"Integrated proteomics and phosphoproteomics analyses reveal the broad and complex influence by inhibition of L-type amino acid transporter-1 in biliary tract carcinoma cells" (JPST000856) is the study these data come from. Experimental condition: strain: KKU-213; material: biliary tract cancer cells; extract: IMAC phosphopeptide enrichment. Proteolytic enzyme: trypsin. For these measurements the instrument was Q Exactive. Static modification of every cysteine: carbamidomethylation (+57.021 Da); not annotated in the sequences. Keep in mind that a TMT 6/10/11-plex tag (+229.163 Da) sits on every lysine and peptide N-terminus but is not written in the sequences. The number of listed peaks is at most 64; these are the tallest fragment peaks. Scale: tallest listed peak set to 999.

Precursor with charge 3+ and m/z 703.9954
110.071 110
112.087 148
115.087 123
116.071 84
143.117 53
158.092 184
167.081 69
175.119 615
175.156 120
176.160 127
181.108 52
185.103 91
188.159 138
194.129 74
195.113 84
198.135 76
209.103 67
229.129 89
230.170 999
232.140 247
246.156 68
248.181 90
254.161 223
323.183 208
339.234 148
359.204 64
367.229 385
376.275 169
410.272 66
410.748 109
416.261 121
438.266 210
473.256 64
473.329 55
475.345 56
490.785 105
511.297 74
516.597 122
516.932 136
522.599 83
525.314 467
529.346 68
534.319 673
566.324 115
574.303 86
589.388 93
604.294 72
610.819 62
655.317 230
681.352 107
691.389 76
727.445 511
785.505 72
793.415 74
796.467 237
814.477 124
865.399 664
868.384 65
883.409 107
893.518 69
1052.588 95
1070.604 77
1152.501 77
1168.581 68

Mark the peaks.
- imm H, 110.071
- imm R-NH3, 112.087
- y1-NH3+, 158.092
- y1+, 175.119
- y2-NH3+, 229.129
- intact tag, 230.170
- y2+, 246.156
- int. PR, 254.161
- a1+, 339.234
- b1+, 367.229
- a2+, 410.272
- y4+, 416.261
- b2+, 438.266
- y10-H3PO4++, 525.314
- y5+, 529.346
- b3+, 566.324
- y10++, 574.303
- b4+, 681.352
- y7+, 727.445
- y8-H3PO4+, 796.467
- b6-H3PO4+, 865.399

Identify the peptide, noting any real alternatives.
HAQDS[Phospho]DPRS[Phospho]PTLGIAR
Estimated probability: 0.99